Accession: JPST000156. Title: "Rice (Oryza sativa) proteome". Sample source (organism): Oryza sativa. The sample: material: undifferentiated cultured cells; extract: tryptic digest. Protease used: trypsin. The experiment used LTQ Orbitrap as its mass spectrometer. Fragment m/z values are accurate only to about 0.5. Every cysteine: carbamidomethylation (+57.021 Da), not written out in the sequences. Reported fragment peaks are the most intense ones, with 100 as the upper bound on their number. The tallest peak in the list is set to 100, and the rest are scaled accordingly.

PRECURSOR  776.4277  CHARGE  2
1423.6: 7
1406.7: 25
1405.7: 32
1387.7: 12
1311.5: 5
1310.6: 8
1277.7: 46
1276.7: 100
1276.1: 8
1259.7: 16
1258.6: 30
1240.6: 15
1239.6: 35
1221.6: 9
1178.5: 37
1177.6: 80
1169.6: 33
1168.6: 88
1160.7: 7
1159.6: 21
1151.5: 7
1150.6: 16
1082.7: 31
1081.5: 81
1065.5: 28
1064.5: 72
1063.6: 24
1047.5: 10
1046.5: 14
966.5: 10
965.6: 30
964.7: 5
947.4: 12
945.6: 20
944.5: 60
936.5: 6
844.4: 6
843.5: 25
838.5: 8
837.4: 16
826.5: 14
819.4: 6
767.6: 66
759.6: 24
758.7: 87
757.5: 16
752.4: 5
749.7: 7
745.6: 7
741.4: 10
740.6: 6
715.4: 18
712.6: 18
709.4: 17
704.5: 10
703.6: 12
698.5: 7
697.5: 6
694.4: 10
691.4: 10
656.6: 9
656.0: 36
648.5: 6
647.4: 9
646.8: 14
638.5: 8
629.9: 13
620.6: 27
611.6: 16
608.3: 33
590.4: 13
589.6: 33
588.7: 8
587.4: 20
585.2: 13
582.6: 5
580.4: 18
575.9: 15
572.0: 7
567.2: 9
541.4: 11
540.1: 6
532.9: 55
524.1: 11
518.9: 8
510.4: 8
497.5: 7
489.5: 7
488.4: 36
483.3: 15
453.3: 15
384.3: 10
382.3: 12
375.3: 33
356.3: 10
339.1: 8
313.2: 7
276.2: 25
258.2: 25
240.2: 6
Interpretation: AGLAASHTQQVLVEK
Estimated confidence: 99%
Alternative assignments: none found
Calculated monoisotopic mass: 1550.8417 Da; Precursor mass error: -0.5 ppm; Matched intensity: 76%; Cleavages seen: 13 of 14; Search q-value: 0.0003; Source protein: Carbamoyl phosphate synthase arginine-specific large chain, chloroplastic (CARB, B9EXM2); Location: 265-279; Organism: Oryza sativa
Ion assignments:
y2 276.2
y3 375.3
y4 488.4
y5 587.4
y6 715.4
y7 843.5
y8 944.5
y9 1081.5
y9++ 541.4
y10 1168.6
y11 1239.6
y11++ 620.6
y12 1310.6
y12++ 656.0
y13 1423.6
y13++ 712.6
b4 313.2
b5 384.3
b7 608.3
b8 709.4
b9 837.4
b10 965.6
b11 1064.5
b11++ 532.9
b12 1177.6
b12++ 589.6
b13 1276.7
b14 1405.7
y2-H2O 258.2
y6-H2O 697.5
y7-NH3 826.5
y9-H2O 1063.6
y10-H2O 1150.6
y11-H2O 1221.6
b6-H2O 453.3
b8-H2O 691.4
b9-H2O 819.4
b10-H2O 947.4
b11-H2O 1046.5
b12-H2O 1159.6
b13-H2O 1258.6
b14-H2O 1387.7
a5 356.3
b14++ or y13-H2O++ 703.6
prec-H2O++ 767.6
y4 13C 489.5
b9 13C 838.5
y7 13C 844.4
y8 13C 945.6
b10 13C 966.5
b11 13C 1065.5
y9 13C 1082.7
y10 13C 1169.6
b12 13C 1178.5
y11 13C 1240.6
b13 13C 1277.7
y12 13C 1311.5
b14 13C 1406.7